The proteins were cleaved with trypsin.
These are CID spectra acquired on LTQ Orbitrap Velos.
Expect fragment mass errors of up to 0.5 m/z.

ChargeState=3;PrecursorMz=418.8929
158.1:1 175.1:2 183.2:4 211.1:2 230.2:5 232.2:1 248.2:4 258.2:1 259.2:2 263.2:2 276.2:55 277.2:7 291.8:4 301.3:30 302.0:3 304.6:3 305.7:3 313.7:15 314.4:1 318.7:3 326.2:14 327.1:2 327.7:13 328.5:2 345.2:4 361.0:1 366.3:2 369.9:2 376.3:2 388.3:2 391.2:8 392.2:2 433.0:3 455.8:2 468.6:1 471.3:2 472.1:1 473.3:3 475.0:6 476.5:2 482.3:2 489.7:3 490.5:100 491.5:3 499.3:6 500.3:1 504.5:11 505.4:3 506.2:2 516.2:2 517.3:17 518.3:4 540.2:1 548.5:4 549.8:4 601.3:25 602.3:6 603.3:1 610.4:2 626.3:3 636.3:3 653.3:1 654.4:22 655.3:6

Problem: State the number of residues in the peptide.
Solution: Peptide length = 9 residues.

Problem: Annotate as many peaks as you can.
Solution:
m/z 276.2: y2
m/z 301.3: y5++
m/z 327.7: b4++
m/z 345.2: b1
m/z 391.2: y3
m/z 392.2: y3 isotope
m/z 455.8: y8++
m/z 490.5: b7++
m/z 499.3: b3-H2O
m/z 500.3: b3-H2O isotope
m/z 504.5: y4
m/z 505.4: y4 isotope
m/z 517.3: b3
m/z 518.3: b3 isotope
m/z 601.3: y5
m/z 602.3: y5 isotope
m/z 636.3: b4-H2O
m/z 654.4: b4
m/z 655.3: b4 isotope

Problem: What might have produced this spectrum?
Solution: (tmt)-DATHPLDTR
Conf.: high, 99%
Close rivals: nothing close

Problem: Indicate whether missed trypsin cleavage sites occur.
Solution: No missed cleavages.

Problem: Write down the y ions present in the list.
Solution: y2, y3, y4, y5 and y8.

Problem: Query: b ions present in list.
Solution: b1, b3, b4 and b7.

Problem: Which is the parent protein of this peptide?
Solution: Uncharacterized protein (PECAL_4P06870, A0A8J2SIP7), residues 504 to 512.